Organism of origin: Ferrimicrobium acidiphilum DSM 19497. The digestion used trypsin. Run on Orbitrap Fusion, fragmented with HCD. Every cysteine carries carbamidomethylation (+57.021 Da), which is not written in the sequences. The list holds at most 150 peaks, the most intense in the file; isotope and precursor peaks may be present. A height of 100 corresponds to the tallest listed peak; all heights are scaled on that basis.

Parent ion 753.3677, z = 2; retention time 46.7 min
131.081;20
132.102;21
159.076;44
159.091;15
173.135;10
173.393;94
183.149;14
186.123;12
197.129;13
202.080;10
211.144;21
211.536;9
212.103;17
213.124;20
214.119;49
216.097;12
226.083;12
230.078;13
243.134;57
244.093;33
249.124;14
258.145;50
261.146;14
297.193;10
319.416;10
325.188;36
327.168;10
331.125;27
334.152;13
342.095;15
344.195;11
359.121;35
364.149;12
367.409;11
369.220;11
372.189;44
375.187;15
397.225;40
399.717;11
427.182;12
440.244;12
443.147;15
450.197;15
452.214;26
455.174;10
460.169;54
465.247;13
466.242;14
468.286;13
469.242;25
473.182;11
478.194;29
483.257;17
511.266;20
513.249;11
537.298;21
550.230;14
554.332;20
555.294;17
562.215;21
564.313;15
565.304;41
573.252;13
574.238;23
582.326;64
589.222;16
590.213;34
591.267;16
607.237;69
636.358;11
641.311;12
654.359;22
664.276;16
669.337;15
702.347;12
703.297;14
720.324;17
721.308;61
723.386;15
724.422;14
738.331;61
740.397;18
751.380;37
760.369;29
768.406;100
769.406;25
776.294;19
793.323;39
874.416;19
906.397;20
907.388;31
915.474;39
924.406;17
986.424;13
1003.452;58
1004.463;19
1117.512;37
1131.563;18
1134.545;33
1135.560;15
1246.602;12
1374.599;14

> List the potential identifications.
SAVNPLWFTDNEL, confident

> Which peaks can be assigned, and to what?
a2	131.081
y1	132.102
b2	159.076
imm(W)	159.091
int PL-28	183.149
int VN-28	186.123
int PL	211.144
int NP	212.103
int VN	214.119
int NE-28	216.097
int NE-18	226.083
int DN	230.078
y2-18	243.134
int NE	244.093
int FT	249.124
b3	258.145
y2	261.146
int NPL	325.188
int TDN	331.125
a4	344.195
int DNE	359.121
int FTD	364.149
b4	372.189
y3	375.187
int PLW	397.225
b5-17	452.214
int TDNE	460.169
b5	469.242
y4-17	473.182
int FTDN	478.194
int NPLW	511.266
int WFTD	550.230
a6	554.332
b6-18	564.313
b6-17	565.304
y5-18	573.252
y5-17	574.238
b6	582.326
y5	591.267
y6-18	720.324
y6-17	721.308
y6	738.331
b7-17	751.380
int PLWFTD	760.369
b7	768.406
b7 M+1	769.406
y7-18	906.397
y7-17	907.388
b8	915.474
y7	924.406
y9-17	1117.512
b10	1131.563
y9	1134.545

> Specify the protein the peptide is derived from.
Bacterial extracellular solute-binding protein (FEAC_02050, A0A0D8FX36), residues 176 to 188.

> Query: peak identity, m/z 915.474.
That's b8 at m/z 915.474, in other words the first 8 residues (SAVNPLWF), charge 1+.

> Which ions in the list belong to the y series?
y1, y2, y3, y5, y6, y7 and y9.